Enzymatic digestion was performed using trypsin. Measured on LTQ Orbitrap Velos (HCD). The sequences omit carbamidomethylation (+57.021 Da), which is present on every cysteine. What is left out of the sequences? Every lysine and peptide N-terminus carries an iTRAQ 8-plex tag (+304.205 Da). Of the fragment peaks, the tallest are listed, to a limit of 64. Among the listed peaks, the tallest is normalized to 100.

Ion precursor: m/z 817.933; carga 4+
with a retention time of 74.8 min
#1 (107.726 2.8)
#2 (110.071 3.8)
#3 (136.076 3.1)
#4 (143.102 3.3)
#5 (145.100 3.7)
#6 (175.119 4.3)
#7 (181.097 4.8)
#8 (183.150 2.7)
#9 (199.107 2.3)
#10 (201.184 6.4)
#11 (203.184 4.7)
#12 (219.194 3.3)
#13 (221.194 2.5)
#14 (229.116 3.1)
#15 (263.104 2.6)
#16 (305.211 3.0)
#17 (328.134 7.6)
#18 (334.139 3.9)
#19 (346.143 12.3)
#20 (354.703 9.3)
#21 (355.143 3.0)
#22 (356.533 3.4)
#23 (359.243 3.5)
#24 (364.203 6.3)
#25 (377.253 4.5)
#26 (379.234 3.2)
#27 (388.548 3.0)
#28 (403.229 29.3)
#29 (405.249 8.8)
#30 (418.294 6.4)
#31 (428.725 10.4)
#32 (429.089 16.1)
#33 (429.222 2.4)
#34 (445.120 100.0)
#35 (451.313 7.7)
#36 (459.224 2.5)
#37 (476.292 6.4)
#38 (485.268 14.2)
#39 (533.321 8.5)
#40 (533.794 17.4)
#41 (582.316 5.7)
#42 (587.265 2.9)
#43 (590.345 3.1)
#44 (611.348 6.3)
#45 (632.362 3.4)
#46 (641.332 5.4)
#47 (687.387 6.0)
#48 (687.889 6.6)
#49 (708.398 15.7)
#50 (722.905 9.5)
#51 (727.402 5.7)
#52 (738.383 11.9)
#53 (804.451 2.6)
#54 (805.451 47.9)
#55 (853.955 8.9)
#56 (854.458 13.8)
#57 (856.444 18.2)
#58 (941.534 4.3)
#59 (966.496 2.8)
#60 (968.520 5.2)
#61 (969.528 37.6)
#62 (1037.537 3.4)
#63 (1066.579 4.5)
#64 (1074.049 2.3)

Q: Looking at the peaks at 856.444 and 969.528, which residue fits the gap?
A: The spacing of 113.084 matches leucine or isoleucine (L/I), whose residue mass is 113.084.

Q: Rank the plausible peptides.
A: LDGHELPPPIAFDVEAPTM[Oxidation]LPPCK
Reliability: 0.99

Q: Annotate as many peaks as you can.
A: 110.071 [immonium H] | 181.097 [PT-H2O internal] | 199.107 [PT internal] | 229.116 [VE internal] | 263.104 [FD internal] | 305.211 [intact tag] | 328.134 [PTM[Oxidation]-H2O internal] | 334.139 [AFD internal] | 346.143 [PTM[Oxidation] internal] | 354.703 [y3²⁺] | 355.143 [PPC internal] | 364.203 [b4²⁺] | 379.234 [PPIA internal] | 403.229 [y4²⁺] | 405.249 [LPPP internal] | 418.294 [b1] | 428.725 [b5²⁺] | 429.222 [b5²⁺+i] | 451.313 [y1] | 459.224 [PTM[Oxidation]L internal] | 476.292 [PPPIA internal] | 485.268 [b6²⁺] | 533.321 [b2] | 533.794 [b7²⁺] | 582.316 [b8²⁺] | 590.345 [b3] | 611.348 [y2] | 641.332 [PPIAFD internal] | 687.387 [b10²⁺] | 687.889 [b10²⁺+i] | 708.398 [y3] | 722.905 [b11²⁺] | 727.402 [b4] | 805.451 [y4] | 853.955 [b13²⁺] | 854.458 [b13²⁺+i] | 856.444 [b5] | 941.534 [a6] | 969.528 [b6] | 1066.579 [b7]

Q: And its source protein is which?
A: Nuclear RNA export factor 1 (Nxf1, O88984, Rattus norvegicus), residues 350 to 373 (other genes whose proteins hold it: 1).

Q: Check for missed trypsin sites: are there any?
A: No, none.